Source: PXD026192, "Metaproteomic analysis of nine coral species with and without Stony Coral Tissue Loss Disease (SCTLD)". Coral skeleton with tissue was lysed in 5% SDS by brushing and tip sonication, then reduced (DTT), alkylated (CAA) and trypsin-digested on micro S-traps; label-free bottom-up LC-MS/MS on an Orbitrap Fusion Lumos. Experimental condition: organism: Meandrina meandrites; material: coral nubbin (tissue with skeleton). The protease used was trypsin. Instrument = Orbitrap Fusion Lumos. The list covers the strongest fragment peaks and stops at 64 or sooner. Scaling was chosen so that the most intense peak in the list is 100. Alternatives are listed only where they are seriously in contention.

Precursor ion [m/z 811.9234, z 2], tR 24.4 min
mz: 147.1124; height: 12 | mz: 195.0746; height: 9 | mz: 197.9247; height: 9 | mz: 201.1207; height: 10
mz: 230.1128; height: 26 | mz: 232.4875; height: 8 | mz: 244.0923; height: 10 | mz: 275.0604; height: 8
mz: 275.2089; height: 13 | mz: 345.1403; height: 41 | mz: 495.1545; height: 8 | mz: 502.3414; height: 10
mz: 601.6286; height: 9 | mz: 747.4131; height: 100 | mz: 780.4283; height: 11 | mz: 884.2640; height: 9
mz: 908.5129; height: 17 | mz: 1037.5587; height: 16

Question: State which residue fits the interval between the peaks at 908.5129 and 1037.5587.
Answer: gap=129.0458; residue=glutamate (E); residue mass=129.0426

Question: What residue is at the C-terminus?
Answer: Lysine [K].

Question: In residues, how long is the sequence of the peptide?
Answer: Its length is 13 residues.

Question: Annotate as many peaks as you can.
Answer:
* 147.1124 = y1
* 275.2089 = y2
* 502.3414 = y4
* 780.4283 = y6
* 908.5129 = y7
* 1037.5587 = y8
* 230.1128 = b2
* 345.1403 = b3
* 244.0923 = int QD

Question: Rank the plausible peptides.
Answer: TQDLQEKYDNLKK [confident, 99%]

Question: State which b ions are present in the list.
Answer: b2 and b3.

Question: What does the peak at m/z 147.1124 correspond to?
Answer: The ion y1 gives the peak at m/z 147.1124; it corresponds to the last residue (K), charge 1+.